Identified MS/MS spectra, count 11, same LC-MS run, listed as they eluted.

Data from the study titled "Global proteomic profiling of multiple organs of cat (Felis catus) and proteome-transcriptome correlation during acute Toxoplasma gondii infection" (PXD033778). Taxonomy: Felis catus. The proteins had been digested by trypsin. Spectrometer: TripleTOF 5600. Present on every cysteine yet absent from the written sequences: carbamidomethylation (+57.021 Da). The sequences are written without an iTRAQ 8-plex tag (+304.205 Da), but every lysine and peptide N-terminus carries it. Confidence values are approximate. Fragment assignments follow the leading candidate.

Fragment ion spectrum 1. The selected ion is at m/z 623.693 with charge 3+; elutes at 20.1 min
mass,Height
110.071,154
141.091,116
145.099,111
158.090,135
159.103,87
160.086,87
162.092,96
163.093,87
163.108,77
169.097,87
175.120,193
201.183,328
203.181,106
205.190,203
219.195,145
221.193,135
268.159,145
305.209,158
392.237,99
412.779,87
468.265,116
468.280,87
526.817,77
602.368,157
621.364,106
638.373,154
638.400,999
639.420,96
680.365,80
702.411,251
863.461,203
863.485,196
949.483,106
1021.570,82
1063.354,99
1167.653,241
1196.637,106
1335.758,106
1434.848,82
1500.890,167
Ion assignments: 175.120: y1 +R | 392.237: b1 +S | 412.779: b2^2 +K | 1335.758: b7 | 1434.848: b8 +V | 158.090: y1-NH3 | 638.400: y6-CH4SO | 602.368: parent-CH4SO^3
First choice: SKVEDPAVIM[Oxidation]R
Match probability: 0.90
Next best: nothing close
Explained intensity: 30% | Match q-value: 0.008 | From protein: Rho GTPase activating protein 25 (ARHGAP25, A0ABI7XC87) | Species: Felis catus

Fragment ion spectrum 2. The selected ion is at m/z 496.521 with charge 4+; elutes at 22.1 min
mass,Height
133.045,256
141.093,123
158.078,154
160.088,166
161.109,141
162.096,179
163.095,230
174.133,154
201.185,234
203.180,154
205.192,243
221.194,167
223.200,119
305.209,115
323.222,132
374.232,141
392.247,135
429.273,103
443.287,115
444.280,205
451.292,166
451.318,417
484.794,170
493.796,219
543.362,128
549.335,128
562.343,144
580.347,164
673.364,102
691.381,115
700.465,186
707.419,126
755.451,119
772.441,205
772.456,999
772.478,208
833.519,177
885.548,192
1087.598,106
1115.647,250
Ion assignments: 451.318: y1 +K | 772.456: b4 | 885.548: b5 +I | 493.796: b6^2 +T | 1115.647: b7 +E | 562.343: y2-H2O | 691.381: y3-NH3 | 543.362: b2-NH3 | 484.794: b6-H2O^2
First choice: RVPDITECQEK
Match probability: 0.99
Next best: nothing close
Explained intensity: 35% | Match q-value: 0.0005 | From protein: NADH dehydrogenase [ubiquinone] 1 beta subcomplex subunit 10 (NDUFB10, A0ABI7WCT0) | Species: Felis catus

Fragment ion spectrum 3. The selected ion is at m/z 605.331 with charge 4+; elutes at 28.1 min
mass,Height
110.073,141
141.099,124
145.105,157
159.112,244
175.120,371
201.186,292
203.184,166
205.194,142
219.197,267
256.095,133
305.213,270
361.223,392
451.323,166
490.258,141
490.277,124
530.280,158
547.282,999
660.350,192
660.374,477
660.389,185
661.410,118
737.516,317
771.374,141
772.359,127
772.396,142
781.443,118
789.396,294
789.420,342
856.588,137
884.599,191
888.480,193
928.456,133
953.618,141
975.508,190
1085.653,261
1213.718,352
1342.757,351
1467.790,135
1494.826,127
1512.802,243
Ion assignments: 175.120: y1 +R | 361.223: y3 +SV | 490.258: y4 +E | 547.282: y5 +G | 660.374: y6 +I | 789.420: y7 +E | 888.480: y8 +V | 975.508: y9 +S | 737.516: b1 +K | 1085.653: b4 +FSN | 1213.718: b5 +Q | 1342.757: b6 +E | 772.396: y7-NH3 | 953.618: b3-H2O | 1512.802: b8-H2O | 856.588: a2 | 305.213: whole tag
First choice: KFSNQETSVEIGESVR
Match probability: 0.99
Next best: nothing close
Explained intensity: 58% | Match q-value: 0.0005 | From protein: ribose-phosphate diphosphokinase (PRPS2, A0ABI7VWH9) | Species: Felis catus

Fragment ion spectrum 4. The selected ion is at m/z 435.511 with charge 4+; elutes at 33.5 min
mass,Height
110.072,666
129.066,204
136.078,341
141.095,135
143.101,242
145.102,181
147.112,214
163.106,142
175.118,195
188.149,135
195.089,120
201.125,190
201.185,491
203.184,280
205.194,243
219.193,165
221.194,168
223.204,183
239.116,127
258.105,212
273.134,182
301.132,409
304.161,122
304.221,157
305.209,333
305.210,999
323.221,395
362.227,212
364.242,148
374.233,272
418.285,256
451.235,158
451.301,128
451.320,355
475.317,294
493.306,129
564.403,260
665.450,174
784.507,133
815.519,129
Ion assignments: 451.320: y1 +K | 564.403: y2 +L | 665.450: y3 +T | 475.317: b2 +LG | 784.507: y4-H2O | 110.072: Imm-H | 136.078: Imm-Y | 305.210: whole tag
First choice: LGAEVYHTLK
Match probability: 0.90
Next best: nothing close
Explained intensity: 33% | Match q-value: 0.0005 | From protein: phosphopyruvate hydratase (ENO2, A0ABI7YLD6) | Species: Felis catus

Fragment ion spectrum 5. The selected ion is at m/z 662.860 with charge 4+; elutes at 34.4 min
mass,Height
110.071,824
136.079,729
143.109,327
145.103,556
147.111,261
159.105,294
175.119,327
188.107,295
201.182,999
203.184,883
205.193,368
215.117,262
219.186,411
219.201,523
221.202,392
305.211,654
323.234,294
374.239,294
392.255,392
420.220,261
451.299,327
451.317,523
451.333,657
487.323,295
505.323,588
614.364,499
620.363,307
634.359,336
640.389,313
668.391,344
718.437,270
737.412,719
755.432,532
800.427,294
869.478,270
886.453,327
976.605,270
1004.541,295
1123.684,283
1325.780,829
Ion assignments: 451.317: y1 +K | 505.323: b2 +SL | 668.391: b3 +Y | 755.432: b4 +S | 886.453: b5 +M | 869.478: y5-H2O | 487.323: b2-H2O | 737.412: b4-H2O | 640.389: a3 | 136.079: Imm-Y | 305.211: whole tag
First choice: SLYSMIKNDTSGEYK
Match probability: 0.90
Next best: nothing close
Explained intensity: 30% | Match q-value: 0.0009 | From protein: Annexin (ANXA6, A0ABI7Y8N5) | Species: Felis catus

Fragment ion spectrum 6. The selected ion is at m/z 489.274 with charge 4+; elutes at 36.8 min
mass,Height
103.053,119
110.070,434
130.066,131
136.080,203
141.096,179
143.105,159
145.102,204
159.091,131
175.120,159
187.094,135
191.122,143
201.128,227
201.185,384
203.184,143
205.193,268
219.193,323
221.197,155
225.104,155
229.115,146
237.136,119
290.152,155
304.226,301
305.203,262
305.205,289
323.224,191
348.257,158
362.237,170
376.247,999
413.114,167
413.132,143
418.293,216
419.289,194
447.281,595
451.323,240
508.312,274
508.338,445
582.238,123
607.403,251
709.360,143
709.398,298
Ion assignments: 451.323: y1 +K | 508.338: y2 +G | 607.403: y3 +V | 376.247: b1 +A | 447.281: b2 +A | 348.257: a1 | 419.289: a2 | 110.070: Imm-H
First choice: AAFDIICDHVGK
Match probability: 0.90
Next best: nothing close
Explained intensity: 35% | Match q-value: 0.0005 | From protein: FAS-associated death domain protein (FADD, A0ABI8AEH9) | Species: Felis catus

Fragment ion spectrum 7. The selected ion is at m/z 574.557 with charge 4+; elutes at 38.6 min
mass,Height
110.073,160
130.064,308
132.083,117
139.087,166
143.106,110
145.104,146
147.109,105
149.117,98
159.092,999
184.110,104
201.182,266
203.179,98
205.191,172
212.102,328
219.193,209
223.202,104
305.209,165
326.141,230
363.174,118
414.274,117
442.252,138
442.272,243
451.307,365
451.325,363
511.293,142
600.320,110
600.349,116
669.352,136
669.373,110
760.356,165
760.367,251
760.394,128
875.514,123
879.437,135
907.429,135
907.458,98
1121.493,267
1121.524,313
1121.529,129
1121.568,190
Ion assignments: 451.325: y1 +K | 875.514: y5 | 442.272: b1 +H | 600.349: b3 +SA | 760.367: b4 +C | 907.429: b5 +F | 1121.529: b7 +VD | 511.293: b2-H2O | 414.274: a1 | 879.437: a5 | 110.073: Imm-H | 159.092: Imm-W | 305.209: whole tag
First choice: HSACFVDWIPNNVK
Match probability: 0.99
Next best: nothing close
Explained intensity: 40% | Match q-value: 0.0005 | From protein: Tubulin beta chain (TUBB1, B5LX42) | Species: Felis catus

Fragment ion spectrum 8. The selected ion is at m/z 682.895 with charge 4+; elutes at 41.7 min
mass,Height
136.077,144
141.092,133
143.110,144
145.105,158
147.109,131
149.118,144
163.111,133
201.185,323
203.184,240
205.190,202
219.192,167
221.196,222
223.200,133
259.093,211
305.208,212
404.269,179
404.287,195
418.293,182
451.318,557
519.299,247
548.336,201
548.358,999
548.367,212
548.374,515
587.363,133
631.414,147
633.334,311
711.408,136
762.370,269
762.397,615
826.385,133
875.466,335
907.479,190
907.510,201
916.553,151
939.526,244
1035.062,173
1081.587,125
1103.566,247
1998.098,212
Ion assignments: 451.318: y1 +K | 548.374: y2 +P | 404.287: b1 +V | 519.299: b2 +D | 762.397: b4 +NE | 875.466: b5 +I | 136.077: Imm-Y
First choice: VDNEILNYKDLAALPK
Match probability: 0.90
Next best: nothing close
Explained intensity: 27% | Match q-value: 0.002 | From protein: LIM zinc-binding domain-containing protein (ABLIM3, A0ABI7Z9R5) | Species: Felis catus

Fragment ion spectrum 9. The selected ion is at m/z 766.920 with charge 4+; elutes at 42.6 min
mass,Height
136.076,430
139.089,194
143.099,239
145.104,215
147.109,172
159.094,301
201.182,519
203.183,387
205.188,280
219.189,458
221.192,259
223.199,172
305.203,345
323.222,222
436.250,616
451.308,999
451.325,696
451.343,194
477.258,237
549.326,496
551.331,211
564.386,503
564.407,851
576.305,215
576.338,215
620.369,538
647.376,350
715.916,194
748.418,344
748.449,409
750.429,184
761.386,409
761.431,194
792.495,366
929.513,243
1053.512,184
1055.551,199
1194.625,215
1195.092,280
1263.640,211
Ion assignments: 451.325: y1 +K | 564.407: y2 +I | 792.495: y4 +DI | 436.250: b1 +M | 549.326: b2 +L | 620.369: b3 +A | 748.418: b4 +Q | 1055.551: b13^2 | 1194.625: b15^2 +YD | 136.076: Imm-Y
First choice: MLAQPLKDCDTEVYDIIK
Match probability: 0.90
Next best: nothing close
Explained intensity: 35% | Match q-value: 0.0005 | From protein: Serine hydroxymethyltransferase (SHMT1, A0ABI7XTY9) | Species: Felis catus

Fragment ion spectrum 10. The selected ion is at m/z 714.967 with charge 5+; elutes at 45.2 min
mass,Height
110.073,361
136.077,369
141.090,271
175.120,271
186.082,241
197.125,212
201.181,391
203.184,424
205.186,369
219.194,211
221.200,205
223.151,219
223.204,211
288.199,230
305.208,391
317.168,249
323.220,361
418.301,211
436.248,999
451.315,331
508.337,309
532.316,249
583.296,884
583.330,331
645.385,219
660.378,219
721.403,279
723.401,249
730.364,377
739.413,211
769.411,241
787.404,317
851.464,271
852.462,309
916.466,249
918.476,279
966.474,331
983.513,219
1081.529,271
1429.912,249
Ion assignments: 175.120: y1 +R | 288.199: y2 +L | 851.464: y7 | 966.474: y8 +D | 1081.529: y9 +D | 436.248: b1 +M | 583.330: b2 +F | 787.404: b4 +FG | 916.466: b5 +E | 769.411: b4-H2O | 110.073: Imm-H | 136.077: Imm-Y
First choice: MFFGEGQASLSFSHLNKDDEGLYTLR
Match probability: 0.90
Next best: nothing close
Explained intensity: 34% | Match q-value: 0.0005 | From protein: Myomesin 2 (MYOM2, A0ABI7VVK2) | Species: Felis catus

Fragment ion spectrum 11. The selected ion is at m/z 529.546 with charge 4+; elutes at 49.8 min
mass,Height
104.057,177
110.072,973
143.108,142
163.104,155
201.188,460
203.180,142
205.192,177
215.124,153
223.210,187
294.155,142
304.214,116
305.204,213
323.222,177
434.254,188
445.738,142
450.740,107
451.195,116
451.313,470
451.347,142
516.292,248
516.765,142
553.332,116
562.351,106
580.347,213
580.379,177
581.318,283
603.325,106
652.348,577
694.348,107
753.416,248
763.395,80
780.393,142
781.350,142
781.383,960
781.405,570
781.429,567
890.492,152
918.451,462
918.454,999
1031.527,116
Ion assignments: 451.313: y1 +K | 580.347: y2 +E | 434.254: b1 +E | 581.318: b2 +F | 652.348: b3 +A | 781.405: b4 +E | 918.454: b5 +H | 1031.527: b6 +I | 562.351: y2-H2O | 763.395: b4-H2O | 553.332: a2 | 110.072: Imm-H
First choice: EFAEHIFLLMEK
Match probability: 0.99
Next best: nothing close
Explained intensity: 43% | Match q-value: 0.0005 | From protein: N-acylneuraminate cytidylyltransferase (CMAS, A0ABI7YXC5) | Species: Felis catus